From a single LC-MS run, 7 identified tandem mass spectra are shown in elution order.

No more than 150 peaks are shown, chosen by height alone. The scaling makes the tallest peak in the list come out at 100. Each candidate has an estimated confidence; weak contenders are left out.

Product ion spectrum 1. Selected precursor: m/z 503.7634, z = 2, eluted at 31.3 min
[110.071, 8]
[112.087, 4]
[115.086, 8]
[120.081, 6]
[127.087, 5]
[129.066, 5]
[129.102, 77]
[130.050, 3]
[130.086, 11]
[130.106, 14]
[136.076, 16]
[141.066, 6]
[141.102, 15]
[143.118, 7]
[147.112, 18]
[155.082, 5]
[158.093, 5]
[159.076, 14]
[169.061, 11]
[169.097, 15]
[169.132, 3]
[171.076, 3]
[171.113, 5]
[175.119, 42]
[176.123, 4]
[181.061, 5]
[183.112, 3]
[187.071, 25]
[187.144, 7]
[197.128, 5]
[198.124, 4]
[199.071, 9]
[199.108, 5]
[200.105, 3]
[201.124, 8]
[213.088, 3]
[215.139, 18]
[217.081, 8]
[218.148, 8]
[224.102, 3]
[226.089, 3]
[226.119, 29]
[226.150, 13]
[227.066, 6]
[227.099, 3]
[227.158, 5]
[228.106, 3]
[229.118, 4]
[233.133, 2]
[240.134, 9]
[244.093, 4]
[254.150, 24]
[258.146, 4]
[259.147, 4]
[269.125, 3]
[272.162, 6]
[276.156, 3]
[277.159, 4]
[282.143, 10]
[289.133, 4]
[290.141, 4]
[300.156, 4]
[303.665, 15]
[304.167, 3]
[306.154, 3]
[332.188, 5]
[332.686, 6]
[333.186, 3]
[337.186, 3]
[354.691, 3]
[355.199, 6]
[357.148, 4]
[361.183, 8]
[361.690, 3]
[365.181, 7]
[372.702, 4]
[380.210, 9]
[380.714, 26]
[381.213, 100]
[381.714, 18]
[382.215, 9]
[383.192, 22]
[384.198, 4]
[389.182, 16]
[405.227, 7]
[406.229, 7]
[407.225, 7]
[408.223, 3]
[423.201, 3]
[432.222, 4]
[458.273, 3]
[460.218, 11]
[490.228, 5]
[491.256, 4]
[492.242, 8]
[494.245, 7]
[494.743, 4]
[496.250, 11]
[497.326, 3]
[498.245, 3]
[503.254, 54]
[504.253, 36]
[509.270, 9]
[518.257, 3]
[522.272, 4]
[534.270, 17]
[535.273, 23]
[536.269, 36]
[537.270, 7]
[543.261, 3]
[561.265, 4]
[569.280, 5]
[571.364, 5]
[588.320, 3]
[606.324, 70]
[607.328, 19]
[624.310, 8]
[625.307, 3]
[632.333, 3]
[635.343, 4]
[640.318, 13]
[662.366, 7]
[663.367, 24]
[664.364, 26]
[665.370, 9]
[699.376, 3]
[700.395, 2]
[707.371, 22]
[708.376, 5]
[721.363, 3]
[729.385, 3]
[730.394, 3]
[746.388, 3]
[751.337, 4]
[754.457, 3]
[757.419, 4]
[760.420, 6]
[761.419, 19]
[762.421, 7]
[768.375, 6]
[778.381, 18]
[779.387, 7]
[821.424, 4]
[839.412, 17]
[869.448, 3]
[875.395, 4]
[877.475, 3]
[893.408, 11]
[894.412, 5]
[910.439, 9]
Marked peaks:
129.102 y1-H2O
130.086 y1-NH3
130.106 y1-H2O M+1
136.076 immonium Y
147.112 y1
159.076 a2
169.061 b2-H2O
187.071 b2
201.124 y2-NH3
218.148 y2
272.162 a3
282.143 b3-H2O
300.156 b3
303.665 y5++
304.167 y5++ M+1
381.213 y3
382.215 y3 M+1
383.192 b4-H2O
384.198 b4-H2O M+1
389.182 int PQY
460.218 int PQYA
490.228 int TPQY
492.242 y4-NH3
509.270 y4
606.324 y5
607.328 y5 M+1
707.371 y6
708.376 y6 M+1
877.475 y8
Peptide call: EGITPQYAK
Confidence in the match: 99%
Alternative assignments: none
Formula: C45H71N11O15
Share of listed intensity explained: 36%
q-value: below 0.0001
Measured neutral mass: 1005.512 Da

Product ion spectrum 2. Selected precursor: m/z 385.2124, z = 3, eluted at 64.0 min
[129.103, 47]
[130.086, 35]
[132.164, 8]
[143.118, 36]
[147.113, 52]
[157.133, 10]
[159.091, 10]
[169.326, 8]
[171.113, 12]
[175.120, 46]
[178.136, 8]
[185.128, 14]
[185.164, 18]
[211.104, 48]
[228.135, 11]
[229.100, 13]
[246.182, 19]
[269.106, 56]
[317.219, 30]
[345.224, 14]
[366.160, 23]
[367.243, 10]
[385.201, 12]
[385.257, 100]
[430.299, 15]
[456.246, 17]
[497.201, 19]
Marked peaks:
129.103 y1-H2O
130.086 y1-NH3
143.118 int AV-CO
147.113 y1
157.133 int IA-CO
171.113 int AV
185.128 int IA
228.135 int LN
229.100 int PM
246.182 y2
269.106 b2
317.219 y3
366.160 b3
430.299 y4
497.201 b4
Peptide call: MHPMLNIAVK
Confidence in the match: 99%
Alternative assignments: none
Formula: C51H88N14O12S2
Share of listed intensity explained: 57%
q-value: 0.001
Measured neutral mass: 1152.615 Da

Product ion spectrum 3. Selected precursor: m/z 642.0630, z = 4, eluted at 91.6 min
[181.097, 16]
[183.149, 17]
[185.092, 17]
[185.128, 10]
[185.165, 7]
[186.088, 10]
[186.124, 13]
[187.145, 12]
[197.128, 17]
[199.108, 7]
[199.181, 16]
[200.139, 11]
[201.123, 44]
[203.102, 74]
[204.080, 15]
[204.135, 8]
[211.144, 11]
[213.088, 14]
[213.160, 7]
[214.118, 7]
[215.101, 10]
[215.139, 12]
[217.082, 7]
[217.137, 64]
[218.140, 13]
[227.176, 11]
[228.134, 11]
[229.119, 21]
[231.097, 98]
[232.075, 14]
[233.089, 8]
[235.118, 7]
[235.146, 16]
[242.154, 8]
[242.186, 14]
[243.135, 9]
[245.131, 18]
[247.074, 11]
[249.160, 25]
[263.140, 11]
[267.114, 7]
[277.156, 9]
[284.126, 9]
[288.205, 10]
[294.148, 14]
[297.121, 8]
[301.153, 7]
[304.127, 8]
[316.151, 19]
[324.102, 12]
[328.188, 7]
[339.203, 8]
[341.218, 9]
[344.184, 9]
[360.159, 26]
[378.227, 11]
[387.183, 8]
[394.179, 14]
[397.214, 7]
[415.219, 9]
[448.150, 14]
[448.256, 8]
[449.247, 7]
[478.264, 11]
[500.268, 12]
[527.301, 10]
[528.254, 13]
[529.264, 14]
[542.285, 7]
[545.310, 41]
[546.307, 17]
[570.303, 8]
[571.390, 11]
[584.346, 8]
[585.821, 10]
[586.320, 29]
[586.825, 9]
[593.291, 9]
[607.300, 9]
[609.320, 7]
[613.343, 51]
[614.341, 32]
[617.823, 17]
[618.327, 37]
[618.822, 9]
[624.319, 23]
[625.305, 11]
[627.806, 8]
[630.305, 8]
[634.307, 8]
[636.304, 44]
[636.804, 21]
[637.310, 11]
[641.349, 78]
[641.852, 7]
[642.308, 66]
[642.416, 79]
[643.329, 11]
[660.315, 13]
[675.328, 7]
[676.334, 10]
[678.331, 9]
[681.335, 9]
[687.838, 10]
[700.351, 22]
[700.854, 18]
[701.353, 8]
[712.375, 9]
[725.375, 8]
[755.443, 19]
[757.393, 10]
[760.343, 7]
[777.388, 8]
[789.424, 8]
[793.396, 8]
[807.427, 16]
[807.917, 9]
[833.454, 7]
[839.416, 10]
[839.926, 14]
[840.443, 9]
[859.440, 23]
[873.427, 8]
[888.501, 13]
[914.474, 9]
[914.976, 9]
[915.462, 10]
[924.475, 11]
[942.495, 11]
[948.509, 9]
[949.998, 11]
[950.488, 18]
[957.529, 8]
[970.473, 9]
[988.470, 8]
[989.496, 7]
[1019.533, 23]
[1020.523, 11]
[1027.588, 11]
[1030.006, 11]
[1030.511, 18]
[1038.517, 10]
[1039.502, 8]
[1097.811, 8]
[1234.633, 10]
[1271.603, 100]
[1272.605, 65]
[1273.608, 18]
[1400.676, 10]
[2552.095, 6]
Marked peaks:
186.124 y3-H2O++
203.102 a2
213.088 b2-H2O
231.097 b2
284.126 int PGE
288.205 y2
316.151 int TDV
328.188 int DVL
344.184 b3
448.150 int C[Carbamidomethyl]ATD
636.304 y11++
636.804 y11++ M+1
637.310 y11++ M+2
687.838 b12-NH3++
700.351 y12++
700.854 y12++ M+1
701.353 y12++ M+2
859.440 y7
914.474 y16++
914.976 y16++ M+1
949.998 y17++
970.473 y8-H2O
988.470 y8
1030.006 y18++
1030.511 y18++ M+1
1271.603 y11
1272.605 y11 M+1
1273.608 y11 M+2
Peptide call: TEIYC[Carbamidomethyl]ATDVLKPGEEGFEHTLR
Confidence in the match: 90%
Alternative assignments: none
Formula: C112H173N29O38S
Share of listed intensity explained: 28%
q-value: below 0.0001
Measured neutral mass: 2564.223 Da

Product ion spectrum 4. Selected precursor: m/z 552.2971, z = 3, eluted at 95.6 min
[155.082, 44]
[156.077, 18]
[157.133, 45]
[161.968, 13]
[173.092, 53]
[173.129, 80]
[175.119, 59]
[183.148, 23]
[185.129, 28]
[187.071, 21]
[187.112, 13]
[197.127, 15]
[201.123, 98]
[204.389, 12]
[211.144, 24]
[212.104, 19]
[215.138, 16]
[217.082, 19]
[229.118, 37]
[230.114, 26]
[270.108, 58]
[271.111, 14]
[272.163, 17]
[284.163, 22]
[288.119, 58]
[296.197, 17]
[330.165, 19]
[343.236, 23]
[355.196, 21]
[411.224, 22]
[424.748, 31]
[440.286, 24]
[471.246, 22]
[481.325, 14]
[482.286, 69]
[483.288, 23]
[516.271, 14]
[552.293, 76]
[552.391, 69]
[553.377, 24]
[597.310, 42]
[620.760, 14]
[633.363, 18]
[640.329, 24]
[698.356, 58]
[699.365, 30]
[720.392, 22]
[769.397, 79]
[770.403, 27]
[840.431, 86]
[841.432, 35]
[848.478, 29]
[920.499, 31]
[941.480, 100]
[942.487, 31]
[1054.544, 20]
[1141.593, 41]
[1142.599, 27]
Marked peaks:
155.082 b2-H2O
173.092 b2
173.129 int LS-CO
175.119 y1
197.127 int LT-H2O
201.123 int LS
215.138 int LT
217.082 int TD
229.118 int DL
270.108 b3-H2O
271.111 b3-H2O M+1
288.119 b3
330.165 int TDL
471.246 y9++
482.286 y4
483.288 y4 M+1
552.293 prec+++
597.310 y5
698.356 y6
699.365 y6 M+1
769.397 y7
770.403 y7 M+1
840.431 y8
841.432 y8 M+1
941.480 y9
942.487 y9 M+1
1141.593 y11
1142.599 y11 M+1
Peptide call: ATDLLSLTAATDGLHR
Confidence in the match: 99%
Alternative assignments: none
Formula: C70H119N21O25
Share of listed intensity explained: 65%
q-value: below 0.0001
Measured neutral mass: 1653.869 Da

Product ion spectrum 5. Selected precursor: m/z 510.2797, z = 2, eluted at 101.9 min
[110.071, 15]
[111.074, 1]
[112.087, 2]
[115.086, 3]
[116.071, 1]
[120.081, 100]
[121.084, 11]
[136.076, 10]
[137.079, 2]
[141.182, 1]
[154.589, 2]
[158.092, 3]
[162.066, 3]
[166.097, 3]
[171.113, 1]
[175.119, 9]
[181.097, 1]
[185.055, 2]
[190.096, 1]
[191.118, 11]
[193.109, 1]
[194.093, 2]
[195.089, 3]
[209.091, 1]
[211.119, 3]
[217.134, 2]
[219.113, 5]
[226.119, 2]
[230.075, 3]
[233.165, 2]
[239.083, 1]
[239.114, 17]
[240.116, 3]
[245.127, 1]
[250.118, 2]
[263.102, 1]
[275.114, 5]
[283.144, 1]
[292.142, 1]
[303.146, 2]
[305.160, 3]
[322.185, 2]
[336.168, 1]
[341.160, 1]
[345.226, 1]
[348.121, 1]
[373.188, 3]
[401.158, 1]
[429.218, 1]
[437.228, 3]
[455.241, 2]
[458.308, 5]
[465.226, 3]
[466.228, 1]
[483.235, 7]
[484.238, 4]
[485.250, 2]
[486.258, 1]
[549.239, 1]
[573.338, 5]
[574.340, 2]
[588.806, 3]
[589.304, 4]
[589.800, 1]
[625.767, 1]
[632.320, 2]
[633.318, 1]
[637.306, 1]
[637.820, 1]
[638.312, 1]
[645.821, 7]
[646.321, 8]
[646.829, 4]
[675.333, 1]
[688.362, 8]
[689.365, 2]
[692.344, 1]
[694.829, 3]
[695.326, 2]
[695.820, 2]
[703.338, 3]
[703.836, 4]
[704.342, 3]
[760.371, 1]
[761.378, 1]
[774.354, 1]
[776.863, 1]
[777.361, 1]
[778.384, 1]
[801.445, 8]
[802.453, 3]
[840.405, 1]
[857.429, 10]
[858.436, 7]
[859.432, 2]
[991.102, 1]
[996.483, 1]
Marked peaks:
112.087 immonium R-NH3
120.081 immonium F
121.084 immonium F M+1
158.092 y1-NH3
171.113 int LG
175.119 y1
191.118 a2
219.113 b2
336.168 y6-NH3++
345.226 y3
429.218 b4-H2O
458.308 y4
573.338 y5
574.340 y5 M+1
675.333 b6
688.362 y6
689.365 y6 M+1
801.445 y7
802.453 y7 M+1
Peptide call: AFLDDLGLR
Confidence in the match: 99%
Alternative assignments: none
Formula: C46H74N12O14
Share of listed intensity explained: 46%
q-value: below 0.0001
Measured neutral mass: 1018.545 Da

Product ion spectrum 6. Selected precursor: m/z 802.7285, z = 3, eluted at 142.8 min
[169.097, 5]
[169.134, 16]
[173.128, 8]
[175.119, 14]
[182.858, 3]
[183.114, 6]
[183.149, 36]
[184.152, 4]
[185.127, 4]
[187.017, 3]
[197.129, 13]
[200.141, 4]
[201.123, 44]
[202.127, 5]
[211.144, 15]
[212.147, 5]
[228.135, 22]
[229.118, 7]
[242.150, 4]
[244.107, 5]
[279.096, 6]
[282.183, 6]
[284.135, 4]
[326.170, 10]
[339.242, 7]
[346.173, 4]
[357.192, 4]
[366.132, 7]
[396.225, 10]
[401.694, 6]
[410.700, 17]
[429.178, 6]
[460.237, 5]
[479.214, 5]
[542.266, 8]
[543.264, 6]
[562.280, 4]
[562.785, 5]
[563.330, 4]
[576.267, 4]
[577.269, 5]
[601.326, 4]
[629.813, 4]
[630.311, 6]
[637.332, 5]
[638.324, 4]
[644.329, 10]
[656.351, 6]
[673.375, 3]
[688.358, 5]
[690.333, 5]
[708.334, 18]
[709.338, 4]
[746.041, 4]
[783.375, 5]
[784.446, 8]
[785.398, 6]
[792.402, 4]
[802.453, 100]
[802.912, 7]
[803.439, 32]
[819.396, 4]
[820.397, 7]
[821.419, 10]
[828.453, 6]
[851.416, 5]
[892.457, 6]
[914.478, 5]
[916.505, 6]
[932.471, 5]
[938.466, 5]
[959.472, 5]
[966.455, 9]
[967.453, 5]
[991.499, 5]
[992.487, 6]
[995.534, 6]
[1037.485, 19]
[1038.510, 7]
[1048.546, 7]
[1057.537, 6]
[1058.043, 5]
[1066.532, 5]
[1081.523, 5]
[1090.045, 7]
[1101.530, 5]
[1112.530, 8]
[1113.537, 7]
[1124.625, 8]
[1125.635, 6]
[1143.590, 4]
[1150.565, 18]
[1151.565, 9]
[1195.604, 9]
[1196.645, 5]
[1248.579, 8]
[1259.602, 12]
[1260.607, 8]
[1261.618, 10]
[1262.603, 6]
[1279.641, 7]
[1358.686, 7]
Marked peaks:
175.119 y1
201.123 a2
202.127 a2 M+1
229.118 b2
242.150 int AIG
326.170 b3
630.311 y11++
690.333 y6-H2O
708.334 y6
709.338 y6 M+1
783.375 y14-NH3++
821.419 y7
828.453 y8-CH4SO
892.457 y8
992.487 b19++
1038.510 y9-NH3
1048.546 y10-CH4SO
1112.530 y10
1113.537 y10 M+1
1195.604 y11-CH4SO
1259.602 y11
1260.607 y11 M+1
1261.618 y11 M+2
1358.686 y12
Peptide call: DIPVEQAASHVFGYAIGLDM[Oxidation]TR
Confidence in the match: 90%
Alternative assignments: none
Formula: C106H164N28O34S
Share of listed intensity explained: 25%
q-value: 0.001
Measured neutral mass: 2405.164 Da
Probable second peptide in the scan: GAVVQLADDVEGYLR [z=2] - b3 228.135, y5 637.332, y8 966.455, y9 1037.485

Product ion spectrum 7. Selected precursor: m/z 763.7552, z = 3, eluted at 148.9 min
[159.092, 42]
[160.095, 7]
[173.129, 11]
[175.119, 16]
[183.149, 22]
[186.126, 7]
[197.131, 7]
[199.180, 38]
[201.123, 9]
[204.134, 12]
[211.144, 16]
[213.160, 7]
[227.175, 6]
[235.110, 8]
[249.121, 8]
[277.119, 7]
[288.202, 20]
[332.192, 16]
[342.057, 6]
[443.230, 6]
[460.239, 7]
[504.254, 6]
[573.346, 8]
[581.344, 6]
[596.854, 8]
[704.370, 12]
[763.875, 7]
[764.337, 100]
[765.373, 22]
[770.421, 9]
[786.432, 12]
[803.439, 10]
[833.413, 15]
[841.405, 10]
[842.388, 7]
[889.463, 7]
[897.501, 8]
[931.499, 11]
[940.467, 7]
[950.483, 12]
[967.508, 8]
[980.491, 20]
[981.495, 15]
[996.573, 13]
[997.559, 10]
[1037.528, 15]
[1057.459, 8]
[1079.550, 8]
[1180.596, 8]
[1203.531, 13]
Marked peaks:
199.180 a2
204.134 y2
227.175 b2
332.192 y4
443.230 y5-NH3
596.854 b12-H2O++
704.370 y7
833.413 y8
897.501 b9
980.491 y9
981.495 y9 M+1
996.573 b10
1079.550 y10
1180.596 y11
Peptide call: LISATKPADVITVFEMLQGAGK
Confidence in the match: 99%
Alternative assignments: none
Formula: C103H173N25O31S
Share of listed intensity explained: 28%
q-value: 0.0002
Measured neutral mass: 2288.244 Da

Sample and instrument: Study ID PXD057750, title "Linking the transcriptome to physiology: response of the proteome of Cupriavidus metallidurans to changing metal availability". The sample was sourced from Cupriavidus metallidurans CH34. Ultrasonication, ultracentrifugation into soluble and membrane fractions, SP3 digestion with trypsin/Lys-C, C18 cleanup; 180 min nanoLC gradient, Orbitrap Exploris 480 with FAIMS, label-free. Conditions of this sample: medium: Tris-buffered mineral salt medium with sodium gluconate. The digesting enzyme was trypsin. Instrument and fragmentation method: Orbitrap Exploris 480, HCD.